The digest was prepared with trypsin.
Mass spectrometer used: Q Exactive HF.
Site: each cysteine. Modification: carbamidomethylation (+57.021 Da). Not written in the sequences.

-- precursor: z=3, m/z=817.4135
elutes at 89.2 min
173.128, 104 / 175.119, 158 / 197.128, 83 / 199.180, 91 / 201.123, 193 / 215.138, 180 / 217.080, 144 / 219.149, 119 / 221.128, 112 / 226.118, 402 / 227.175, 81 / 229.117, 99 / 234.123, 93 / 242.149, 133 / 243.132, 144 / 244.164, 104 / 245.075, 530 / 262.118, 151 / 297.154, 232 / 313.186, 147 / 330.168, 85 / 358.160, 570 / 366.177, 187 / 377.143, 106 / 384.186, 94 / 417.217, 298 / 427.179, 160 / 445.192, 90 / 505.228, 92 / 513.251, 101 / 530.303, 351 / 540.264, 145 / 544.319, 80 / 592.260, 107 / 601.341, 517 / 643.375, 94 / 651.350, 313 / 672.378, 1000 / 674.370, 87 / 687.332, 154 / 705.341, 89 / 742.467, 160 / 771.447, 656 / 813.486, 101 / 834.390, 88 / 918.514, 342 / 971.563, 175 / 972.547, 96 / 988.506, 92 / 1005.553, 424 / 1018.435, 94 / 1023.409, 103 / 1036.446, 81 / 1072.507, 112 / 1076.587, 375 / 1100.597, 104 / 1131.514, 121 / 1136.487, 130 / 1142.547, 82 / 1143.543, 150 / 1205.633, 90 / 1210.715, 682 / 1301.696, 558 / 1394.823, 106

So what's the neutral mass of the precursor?
By the relation M = (m/z − 1.00728) × 3, M is 2449.219 Da.

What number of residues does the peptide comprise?
Residues: 22.

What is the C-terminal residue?
R, that is, arginine.

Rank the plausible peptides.
#1 DELFSLEDSLPQASFVAALNQR, almost certain

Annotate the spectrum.
SL-CO internal 173.128
y1+ 175.119
SL internal 201.123
EL-CO internal 215.138
a2+ 217.080
PQ internal 226.118
VAA internal 242.149
EL internal 243.132
b2+ 245.075
PQA internal 297.154
a3+ 330.168
b3+ 358.160
PQAS internal 384.186
y3+ 417.217
SLED internal 445.192
b4+ 505.228
y4+ 530.303
b5+ 592.260
y5+ 601.341
y12++ 651.350
y6+ 672.378
b6-H2O+ 687.332
b6+ 705.341
y7+ 771.447
b7+ 834.390
y8+ 918.514
y9+ 1005.553
b9-H2O+ 1018.435
b9+ 1036.446
y10+ 1076.587
b10-H2O+ 1131.514
y12+ 1301.696

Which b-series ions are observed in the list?
b2, b3, b4, b5, b6, b7 and b9.

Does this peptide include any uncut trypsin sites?
Count: 0.

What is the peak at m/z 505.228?
The ion b4+ accounts for m/z 505.228: the first 4 residues (DELF), charge 1+.

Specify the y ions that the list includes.
y1, y3, y4, y5, y6, y7, y8, y9, y10 and y12.